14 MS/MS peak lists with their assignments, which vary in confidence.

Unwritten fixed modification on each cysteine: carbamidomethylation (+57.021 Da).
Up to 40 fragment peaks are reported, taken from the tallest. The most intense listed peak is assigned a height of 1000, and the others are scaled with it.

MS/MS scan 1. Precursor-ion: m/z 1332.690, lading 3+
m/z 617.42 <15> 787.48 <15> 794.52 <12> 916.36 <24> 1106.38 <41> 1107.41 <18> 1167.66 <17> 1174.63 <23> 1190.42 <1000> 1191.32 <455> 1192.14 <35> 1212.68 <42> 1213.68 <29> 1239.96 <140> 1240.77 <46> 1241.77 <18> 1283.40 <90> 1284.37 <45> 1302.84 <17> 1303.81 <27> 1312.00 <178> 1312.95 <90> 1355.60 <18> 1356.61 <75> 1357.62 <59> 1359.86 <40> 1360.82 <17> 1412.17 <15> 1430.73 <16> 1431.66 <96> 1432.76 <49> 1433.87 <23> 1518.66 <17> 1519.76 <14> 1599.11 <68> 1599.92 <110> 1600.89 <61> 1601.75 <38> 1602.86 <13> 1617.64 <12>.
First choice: [Carbamyl]-FVDVLGLEEESLGSVPAPACALLLLFPLTAQHENFR
Estimated confidence: tentative, 40%
Ions assigned: {"b5": 617.42, "b8": 916.36, "y19^2": 1106.38, "b10": 1174.63, "y21^2": 1190.42, "y10": 1212.68, "y10 13C": 1213.68, "y22^2": 1239.96, "y23^2": 1283.40, "y24^2": 1312.00, "b12-H2O": 1356.61, "b12-H2O 13C": 1357.62, "b13": 1431.66, "b13 13C": 1432.76, "b15-H2O": 1599.92, "b15-H2O 13C": 1600.89}

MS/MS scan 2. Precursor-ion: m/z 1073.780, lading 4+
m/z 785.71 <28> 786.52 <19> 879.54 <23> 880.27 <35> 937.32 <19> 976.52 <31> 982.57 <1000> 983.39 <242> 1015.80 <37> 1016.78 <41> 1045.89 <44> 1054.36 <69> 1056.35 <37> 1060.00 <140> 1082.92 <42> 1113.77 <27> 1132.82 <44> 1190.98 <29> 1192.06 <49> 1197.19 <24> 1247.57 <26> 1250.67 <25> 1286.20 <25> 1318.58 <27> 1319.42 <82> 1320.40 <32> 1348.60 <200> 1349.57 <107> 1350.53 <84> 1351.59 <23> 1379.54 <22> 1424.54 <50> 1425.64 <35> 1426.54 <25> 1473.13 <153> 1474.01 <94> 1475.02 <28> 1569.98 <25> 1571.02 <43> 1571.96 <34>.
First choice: RSDS[Phospho]MTFLGCIPPNPFEVPLAEAIPLADQPHLLQPNAR
Estimated confidence: speculative, 25%
Could also be: RS[Phospho]DSMTFLGCIPPNPFEVPLAEAIPLADQPHLLQPNAR, speculative, 20%; RSDSMT[Phospho]FLGCIPPNPFEVPLAEAIPLADQPHLLQPNAR, speculative, 15%
Same sequence; the site is what is uncertain.
Ions assigned (best match): {"y14^2": 785.71, "y27^3": 982.57, "y9": 1045.89, "y20^2": 1082.92, "b19^2": 1113.77, "b11": 1348.60, "b11 13C": 1349.57, "y26^2": 1424.54, "y13 or y27^2": 1473.13, "y14": 1569.98}

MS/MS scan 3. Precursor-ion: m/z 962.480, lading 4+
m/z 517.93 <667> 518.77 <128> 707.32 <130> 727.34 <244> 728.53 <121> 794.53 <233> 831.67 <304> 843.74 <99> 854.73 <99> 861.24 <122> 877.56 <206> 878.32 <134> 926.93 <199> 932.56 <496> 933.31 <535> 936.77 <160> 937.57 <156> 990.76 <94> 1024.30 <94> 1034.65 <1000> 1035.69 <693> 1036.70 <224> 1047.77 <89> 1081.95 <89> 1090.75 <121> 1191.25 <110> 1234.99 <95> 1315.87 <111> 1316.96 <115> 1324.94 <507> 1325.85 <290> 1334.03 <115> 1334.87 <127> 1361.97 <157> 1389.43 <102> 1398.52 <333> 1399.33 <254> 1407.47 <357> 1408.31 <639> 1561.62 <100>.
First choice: FTSSQTQS[Phospho]PTPPKPPSPSFELGLSSFPPLPGAAGNLK
Estimated confidence: speculative, 20%
Could also be: FTSSQTQSPT[Phospho]PPKPPSPSFELGLSSFPPLPGAAGNLK, speculative, 10%; FTSSQTQSPTPPKPPS[Phospho]PSFELGLSSFPPLPGAAGNLK, speculative, 5%
Same sequence; the site is what is uncertain.
Ions assigned (best match): {"y11^2": 517.93, "y8": 727.34, "y8 13C": 728.53, "b15^2": 831.67, "y11": 1034.65, "y11 13C": 1035.69, "b25^2": 1334.03, "b26^2": 1407.47}

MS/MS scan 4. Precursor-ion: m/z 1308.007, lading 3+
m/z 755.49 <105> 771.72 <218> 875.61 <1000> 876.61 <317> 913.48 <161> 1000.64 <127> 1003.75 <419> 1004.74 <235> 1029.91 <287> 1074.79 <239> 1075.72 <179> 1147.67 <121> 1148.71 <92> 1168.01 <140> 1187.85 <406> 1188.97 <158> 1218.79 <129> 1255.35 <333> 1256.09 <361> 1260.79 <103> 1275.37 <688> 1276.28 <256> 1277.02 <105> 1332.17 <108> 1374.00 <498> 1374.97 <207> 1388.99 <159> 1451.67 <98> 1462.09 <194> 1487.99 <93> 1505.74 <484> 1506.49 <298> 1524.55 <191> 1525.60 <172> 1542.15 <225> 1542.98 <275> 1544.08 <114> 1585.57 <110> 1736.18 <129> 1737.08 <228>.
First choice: DVLK[Carbamyl]EEGVSFLINTFEGGGCGQPSGILAQPTLLYLR
Estimated confidence: speculative, 20%
Could also be: [Carbamyl]-DVLKEEGVSFLINTFEGGGCGQPSGILAQPTLLYLR, speculative, 15%
Same sequence; the site is what is uncertain.
Ions assigned (best match): {"y14^2": 771.72, "y7": 875.61, "y7 13C": 876.61, "b8": 913.48, "b9": 1000.64, "y8": 1003.75, "y8 13C": 1004.74, "y20^2": 1029.91, "y9": 1074.79, "y9 13C": 1075.72, "b10": 1147.67, "b10 13C": 1148.71, "y22^2": 1168.01, "y10": 1187.85, "y10 13C": 1188.97, "b11": 1260.79, "y24^2": 1275.37, "y25^2": 1332.17, "b12": 1374.00, "b12 13C": 1374.97, "y27^2": 1462.09, "b13": 1487.99, "y28^2": 1505.74, "b29^2": 1524.55, "y14": 1542.15}

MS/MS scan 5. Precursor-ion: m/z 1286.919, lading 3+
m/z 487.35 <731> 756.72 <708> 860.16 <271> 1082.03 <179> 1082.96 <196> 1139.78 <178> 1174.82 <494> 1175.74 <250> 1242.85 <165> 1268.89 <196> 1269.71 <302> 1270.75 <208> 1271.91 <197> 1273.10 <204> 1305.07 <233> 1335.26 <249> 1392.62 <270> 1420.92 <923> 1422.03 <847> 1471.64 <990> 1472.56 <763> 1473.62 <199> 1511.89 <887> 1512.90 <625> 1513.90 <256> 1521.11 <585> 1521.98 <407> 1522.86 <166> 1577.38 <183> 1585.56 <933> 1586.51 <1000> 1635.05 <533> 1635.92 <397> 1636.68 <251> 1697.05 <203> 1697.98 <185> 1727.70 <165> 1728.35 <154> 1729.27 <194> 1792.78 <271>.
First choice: IYEGQVEVTGDEYNVESIDGQPGAFTCYLDAGLAR + a sodium ion in place of a proton (+21.982 Da) (site open)
Estimated confidence: tentative, 40%
Ions assigned: {"y5": 487.35, "y14^2": 756.72, "y20^2 or b19^2": 1082.03, "y10": 1139.78, "b21^2": 1174.82, "b23-H2O^2": 1242.85, "y26^2": 1420.92, "y27^2": 1471.64, "y14": 1511.89, "y14 13C": 1512.90, "y28^2": 1521.11, "y29^2": 1585.56, "y30^2": 1635.05, "y16 or b15": 1697.05, "y32^2": 1727.70}

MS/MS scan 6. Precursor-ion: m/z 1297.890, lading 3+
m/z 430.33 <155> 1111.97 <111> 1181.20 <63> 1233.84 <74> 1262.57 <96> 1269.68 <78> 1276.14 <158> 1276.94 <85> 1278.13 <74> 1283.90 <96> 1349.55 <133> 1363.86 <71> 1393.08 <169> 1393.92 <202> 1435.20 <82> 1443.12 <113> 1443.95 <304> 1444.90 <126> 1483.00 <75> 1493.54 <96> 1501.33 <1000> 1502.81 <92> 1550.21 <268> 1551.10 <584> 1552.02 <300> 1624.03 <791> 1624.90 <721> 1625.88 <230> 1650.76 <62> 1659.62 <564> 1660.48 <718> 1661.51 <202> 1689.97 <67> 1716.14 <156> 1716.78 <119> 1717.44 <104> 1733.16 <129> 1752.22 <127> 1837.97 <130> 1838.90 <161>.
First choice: SMNGALAFVDTSDCTVMN[Deamidated]IAEHYMASDVEWDPTGR
Estimated confidence: speculative, 30%
Ions assigned: {"y4": 430.33, "y19^2": 1111.97, "y32-H2O^3": 1181.20, "y23^2": 1349.55, "y12": 1363.86, "y24^2": 1393.08, "y25^2": 1443.95, "y26^2": 1501.33, "y27^2": 1551.10, "y28^2": 1624.03, "y29-H2O^2": 1650.76, "y29^2": 1659.62, "y30^2": 1716.14, "y31^2": 1752.22}

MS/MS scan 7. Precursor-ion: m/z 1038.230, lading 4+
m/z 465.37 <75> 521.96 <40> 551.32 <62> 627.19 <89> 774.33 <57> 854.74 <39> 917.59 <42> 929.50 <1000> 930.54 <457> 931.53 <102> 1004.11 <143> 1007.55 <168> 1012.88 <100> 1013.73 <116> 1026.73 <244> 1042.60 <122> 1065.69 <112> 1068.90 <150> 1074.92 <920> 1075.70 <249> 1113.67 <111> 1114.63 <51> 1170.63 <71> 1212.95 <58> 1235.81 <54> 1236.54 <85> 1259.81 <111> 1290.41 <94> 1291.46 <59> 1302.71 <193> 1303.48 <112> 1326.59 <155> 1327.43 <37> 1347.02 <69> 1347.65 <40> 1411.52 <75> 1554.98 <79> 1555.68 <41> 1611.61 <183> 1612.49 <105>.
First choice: TEAGAETRS[Phospho]PGKAEAESDALPDDTVIESEALPSDIAAEAR
Estimated confidence: tentative, 45%
Could also be: TEAGAETRSPGKAEAES[Phospho]DALPDDTVIESEALPSDIAAEAR, speculative, 15%; T[Phospho]EAGAETRSPGKAEAESDALPDDTVIESEALPSDIAAEAR, speculative, 10%; TEAGAET[Phospho]RSPGKAEAESDALPDDTVIESEALPSDIAAEAR, speculative, 5%
Same sequence; the site is what is uncertain.
Ions assigned (best match): {"y9^2": 465.37, "y10^2": 521.96, "y9": 929.50, "y9 13C": 930.54, "prec-H3PO4^4": 1013.73, "b20^2": 1026.73, "y10": 1042.60, "b21^2": 1074.92, "y11": 1113.67, "y11 13C": 1114.63, "b36^3": 1235.81, "b25^2": 1290.41, "b38^3": 1302.71, "b26^2": 1347.02, "b27^2": 1411.52, "b31^2": 1611.61}

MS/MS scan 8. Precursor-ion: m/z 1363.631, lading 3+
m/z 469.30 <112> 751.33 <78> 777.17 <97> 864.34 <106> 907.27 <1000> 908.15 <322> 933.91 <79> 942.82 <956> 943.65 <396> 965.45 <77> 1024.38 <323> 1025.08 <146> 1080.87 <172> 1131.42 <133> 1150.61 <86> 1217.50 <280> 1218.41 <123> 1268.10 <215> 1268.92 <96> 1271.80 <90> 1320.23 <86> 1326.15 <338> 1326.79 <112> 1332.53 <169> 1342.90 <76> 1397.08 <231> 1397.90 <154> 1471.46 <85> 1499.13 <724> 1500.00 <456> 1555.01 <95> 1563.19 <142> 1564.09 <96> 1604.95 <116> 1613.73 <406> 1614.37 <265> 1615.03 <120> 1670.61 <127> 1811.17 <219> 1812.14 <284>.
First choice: [Carbamyl]-AYSQEEITQGFEETGDTLYAPYSTHFQLQNQPPQK
Estimated confidence: tentative, 40%
Ions assigned: {"y4": 469.30, "b6": 751.33, "y13^2": 777.17, "b7": 864.34, "y15^2": 907.27, "y16^2": 942.82, "b8": 965.45, "y17^2": 1024.38, "y18^2 or y9": 1080.87, "y19^2": 1131.42, "b10": 1150.61, "y21^2": 1217.50, "y22^2": 1268.10, "y23^2": 1332.53, "y24^2": 1397.08, "y26^2": 1499.13, "y27^2": 1563.19, "y28^2": 1613.73, "b31^2": 1811.17}

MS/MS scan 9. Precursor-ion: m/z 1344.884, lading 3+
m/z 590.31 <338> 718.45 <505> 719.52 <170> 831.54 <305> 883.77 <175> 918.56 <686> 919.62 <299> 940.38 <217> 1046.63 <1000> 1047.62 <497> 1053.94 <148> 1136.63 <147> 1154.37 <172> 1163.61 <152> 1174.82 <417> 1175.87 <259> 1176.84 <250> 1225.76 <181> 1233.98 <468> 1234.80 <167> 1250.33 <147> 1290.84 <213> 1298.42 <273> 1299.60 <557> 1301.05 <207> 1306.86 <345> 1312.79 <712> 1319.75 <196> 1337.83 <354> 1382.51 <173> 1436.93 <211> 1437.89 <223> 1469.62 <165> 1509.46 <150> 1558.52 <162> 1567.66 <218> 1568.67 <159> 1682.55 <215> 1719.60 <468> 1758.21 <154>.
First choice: GGSS[Phospho]DLS[Phospho]DEDEDAEDSSANIITDLVYQGASLQAQTDR
Estimated confidence: speculative, 25%
Could also be: GGS[Phospho]SDLS[Phospho]DEDEDAEDSSANIITDLVYQGASLQAQTDR, speculative, 20%; GGS[Phospho]S[Phospho]DLSDEDEDAEDSSANIITDLVYQGASLQAQTDR, speculative, 20%
Same sequence; the site is what is uncertain.
Ions assigned (best match): {"y5": 590.31, "y6": 718.45, "y6 13C": 719.52, "y7": 831.54, "y16^2": 883.77, "y8": 918.56, "y8 13C": 919.62, "y17^2": 940.38, "y10": 1046.63, "y10 13C": 1047.62, "y19^2": 1053.94, "b11-H3PO4": 1154.37, "y11": 1174.82, "y11 13C": 1175.87, "y23^2": 1233.98, "b24-H3PO4^2": 1250.33, "y24^2": 1298.42, "y12-H2O": 1319.75, "y12": 1337.83, "y26-H2O^2": 1382.51, "y13": 1436.93, "y13 13C": 1437.89, "b14-H3PO4": 1469.62, "b29-H3PO4^2": 1509.46, "b29^2": 1558.52, "b14": 1567.66, "b14 13C": 1568.67, "b15": 1682.55}

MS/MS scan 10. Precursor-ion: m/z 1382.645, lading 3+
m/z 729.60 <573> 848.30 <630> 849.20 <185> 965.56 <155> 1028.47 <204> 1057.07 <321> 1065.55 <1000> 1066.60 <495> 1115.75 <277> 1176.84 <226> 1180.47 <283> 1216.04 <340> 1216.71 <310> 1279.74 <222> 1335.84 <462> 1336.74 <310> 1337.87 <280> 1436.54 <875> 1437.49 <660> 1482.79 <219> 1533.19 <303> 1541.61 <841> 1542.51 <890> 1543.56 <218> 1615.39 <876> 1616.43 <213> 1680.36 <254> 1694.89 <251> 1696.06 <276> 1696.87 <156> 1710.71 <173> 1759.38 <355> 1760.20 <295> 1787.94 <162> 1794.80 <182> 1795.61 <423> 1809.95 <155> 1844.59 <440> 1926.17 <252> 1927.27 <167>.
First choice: [Carbamyl]-GPVYVACQFPISLLQACSGMNDPDFGYSQGNPCILVK
Estimated confidence: speculative, 35%
Ions assigned: {"y6": 729.60, "y15^2": 848.30, "b9": 1065.55, "b9 13C": 1066.60, "y10": 1115.75, "y21^2": 1180.47, "y23^2": 1279.74, "y12": 1335.84, "y12 13C": 1336.74, "y26^2": 1436.54, "y13": 1482.79, "y28^2": 1541.61, "y15": 1694.89, "y15 13C": 1696.06, "b16": 1787.94, "y32^2": 1794.80, "y16": 1809.95}

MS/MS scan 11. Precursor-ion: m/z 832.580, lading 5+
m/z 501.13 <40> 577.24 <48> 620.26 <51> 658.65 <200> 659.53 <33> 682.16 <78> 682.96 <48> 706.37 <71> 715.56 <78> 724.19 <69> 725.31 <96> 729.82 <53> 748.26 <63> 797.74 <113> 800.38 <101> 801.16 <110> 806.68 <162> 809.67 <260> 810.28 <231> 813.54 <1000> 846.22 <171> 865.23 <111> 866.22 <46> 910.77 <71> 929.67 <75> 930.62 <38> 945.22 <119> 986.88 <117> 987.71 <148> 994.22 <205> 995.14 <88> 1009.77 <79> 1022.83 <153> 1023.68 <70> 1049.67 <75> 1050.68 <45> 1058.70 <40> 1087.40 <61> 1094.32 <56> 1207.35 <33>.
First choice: CGSGPVHISGQHLVAVEEDAES[Phospho]EDEEEEDVKLLSISGK
Estimated confidence: speculative, 25%
Could also be: CGSGPVHISGQHLVAVEEDAESEDEEEEDVKLLS[Phospho]ISGK, speculative, 25%; CGSGPVHISGQHLVAVEEDAESEDEEEEDVKLLSIS[Phospho]GK, speculative, 25%
Same sequence; the site is what is uncertain.
Ions assigned (best match): {"b19^3": 658.65, "b21^3": 725.31, "y19^3": 729.82, "b16^2": 800.38, "y15^2": 846.22, "b17^2": 865.23, "b18^2": 929.67, "y17-H3PO4^2": 945.22, "b19^2": 986.88, "y17^2": 994.22, "y18-H3PO4^2": 1009.77, "b20^2": 1022.83, "y18^2": 1058.70, "y19^2": 1094.32}

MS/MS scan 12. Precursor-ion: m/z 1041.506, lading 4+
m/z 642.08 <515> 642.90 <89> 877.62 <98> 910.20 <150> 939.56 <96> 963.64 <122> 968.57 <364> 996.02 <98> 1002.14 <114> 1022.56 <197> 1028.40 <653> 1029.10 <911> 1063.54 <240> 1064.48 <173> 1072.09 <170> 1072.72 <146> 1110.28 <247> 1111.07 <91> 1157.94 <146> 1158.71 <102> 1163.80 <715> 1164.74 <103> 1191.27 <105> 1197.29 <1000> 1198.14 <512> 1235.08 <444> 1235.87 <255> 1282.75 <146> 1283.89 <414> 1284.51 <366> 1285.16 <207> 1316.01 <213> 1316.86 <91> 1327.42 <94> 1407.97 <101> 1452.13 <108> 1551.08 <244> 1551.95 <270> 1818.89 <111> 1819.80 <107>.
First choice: NAEFLTCNIPTSNASNNMVTTEKVEN[Deamidated]GQEPVIKLENR
Estimated confidence: fair, 80%
Ions assigned: {"y11^2": 642.08, "y15^2 or y23^3": 877.62, "y25^3": 939.56, "y8": 968.57, "y27^3": 1002.14, "b9": 1063.54, "b9 13C": 1064.48, "y29^3": 1072.09, "y30^3": 1110.28, "y32^3": 1197.29, "y33^3": 1235.08, "y11": 1282.75, "y34^3": 1283.89, "y23^2": 1316.01, "y26^2": 1452.13, "y28^2": 1551.08}

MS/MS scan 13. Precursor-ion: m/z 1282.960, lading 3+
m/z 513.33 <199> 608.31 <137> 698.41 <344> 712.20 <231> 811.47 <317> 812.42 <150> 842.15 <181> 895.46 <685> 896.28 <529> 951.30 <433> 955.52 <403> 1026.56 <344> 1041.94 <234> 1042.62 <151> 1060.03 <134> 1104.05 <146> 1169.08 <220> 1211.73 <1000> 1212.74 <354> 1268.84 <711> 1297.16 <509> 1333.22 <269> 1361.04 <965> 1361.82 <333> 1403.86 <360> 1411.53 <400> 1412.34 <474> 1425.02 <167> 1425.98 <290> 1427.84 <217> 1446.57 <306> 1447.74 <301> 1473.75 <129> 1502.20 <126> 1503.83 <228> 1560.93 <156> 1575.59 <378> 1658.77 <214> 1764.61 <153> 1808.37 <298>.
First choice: [Carbamyl]-LQDISELLATGAGLSESEAEPDGDHNITELPQAVAGR
Estimated confidence: speculative, 35%
Ions assigned: {"b4": 513.33, "y7": 698.41, "y8": 811.47, "y8 13C": 812.42, "y17^2": 895.46, "b8": 955.52, "b9": 1026.56, "y20^2": 1060.03, "y23^2": 1211.73, "y12": 1268.84, "y27^2": 1361.04, "b27^2": 1403.86, "y28^2": 1411.53, "y29^2": 1446.57, "b30^2": 1575.59, "y33-H2O^2": 1658.77, "b35^2": 1808.37}

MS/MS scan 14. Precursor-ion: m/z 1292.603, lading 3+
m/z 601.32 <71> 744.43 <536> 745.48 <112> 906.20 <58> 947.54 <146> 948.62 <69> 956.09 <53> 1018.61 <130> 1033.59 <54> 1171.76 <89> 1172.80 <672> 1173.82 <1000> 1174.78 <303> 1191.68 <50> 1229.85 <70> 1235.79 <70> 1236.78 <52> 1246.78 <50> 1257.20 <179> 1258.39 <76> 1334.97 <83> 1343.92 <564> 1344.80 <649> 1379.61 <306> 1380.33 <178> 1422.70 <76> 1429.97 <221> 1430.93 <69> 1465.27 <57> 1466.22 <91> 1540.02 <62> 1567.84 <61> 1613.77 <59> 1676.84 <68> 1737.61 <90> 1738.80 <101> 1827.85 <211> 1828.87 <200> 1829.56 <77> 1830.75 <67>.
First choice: [Carbamyl]-EIEDAAQFATADPEPPLEELGYHIYSSDPPFEVR
Estimated confidence: speculative, 35%
Ions assigned: {"b5": 601.32, "y6": 744.43, "y6 13C": 745.48, "b8": 947.54, "b8 13C": 948.62, "b9": 1018.61, "y9": 1033.59, "y20^2 or b11-H2O": 1172.80, "y23-H2O^2": 1334.97, "y23^2": 1343.92, "y24^2": 1379.61, "y25^2": 1429.97, "y26^2": 1465.27, "b31^2": 1737.61}

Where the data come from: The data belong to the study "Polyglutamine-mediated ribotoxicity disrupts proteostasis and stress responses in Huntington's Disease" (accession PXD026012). Organisms in this study: Homo sapiens and Mus musculus. The proteins had been digested by trypsin. Fragment masses are of low resolution, good to about 0.5 m/z.